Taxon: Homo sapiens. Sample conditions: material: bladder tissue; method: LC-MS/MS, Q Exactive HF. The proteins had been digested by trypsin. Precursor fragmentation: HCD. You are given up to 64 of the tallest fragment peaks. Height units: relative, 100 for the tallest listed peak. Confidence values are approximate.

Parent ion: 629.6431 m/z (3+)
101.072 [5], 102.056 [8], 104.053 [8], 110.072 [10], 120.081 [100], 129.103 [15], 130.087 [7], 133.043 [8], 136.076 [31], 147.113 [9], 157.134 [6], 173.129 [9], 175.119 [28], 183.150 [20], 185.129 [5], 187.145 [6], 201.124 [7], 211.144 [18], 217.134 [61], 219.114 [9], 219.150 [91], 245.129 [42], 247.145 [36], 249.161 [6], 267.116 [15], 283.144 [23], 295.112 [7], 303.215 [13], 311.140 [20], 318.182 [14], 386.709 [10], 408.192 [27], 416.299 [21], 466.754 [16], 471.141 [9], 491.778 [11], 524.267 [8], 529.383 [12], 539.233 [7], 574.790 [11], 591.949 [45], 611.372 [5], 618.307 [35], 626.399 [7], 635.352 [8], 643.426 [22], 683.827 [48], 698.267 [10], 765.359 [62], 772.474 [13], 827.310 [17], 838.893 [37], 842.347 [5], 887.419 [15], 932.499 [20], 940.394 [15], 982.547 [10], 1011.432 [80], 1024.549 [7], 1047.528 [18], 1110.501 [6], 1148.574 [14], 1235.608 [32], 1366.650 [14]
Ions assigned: 175.119 y1 +R; 303.215 y2 +K; 416.299 y3 +L; 529.383 y4 +L; 643.426 y5 +N; 772.474 y6 +E; 932.499 y7 +C(cam); 466.754 y7++; 1047.528 y8 +D; 524.267 y8++; 1148.574 y9 +T; 574.790 y9++; 1235.608 y10 +S; 618.307 y10++; 1366.650 y11 +M; 683.827 y11++; 765.359 y12++ +Y; 838.893 y13++ +F; 887.419 y14++ +P; 591.949 y14+++; 211.144 b2 +IP; 626.399 y5-NH3; 183.150 a2; 217.134 PF-CO internal; 245.129 PF internal; 267.116 YM-CO internal; 283.144 FY-CO internal; 295.112 YM internal; 311.140 FY internal; 408.192 PFY internal; 539.233 PFYM internal; 102.056 imm E; 104.053 imm M; 120.081 imm F; 133.043 imm C(cam); 136.076 imm Y
Suggested sequence: IPFYMSTDC(cam)ENLLKR
Assignment confidence: very high, 99%
Molecular formula: C83H131N21O25S2 | Calculated monoisotopic mass: 1885.9066 Da | Share of listed intensity explained: 67% | Backbone bonds with an ion: 14 of 14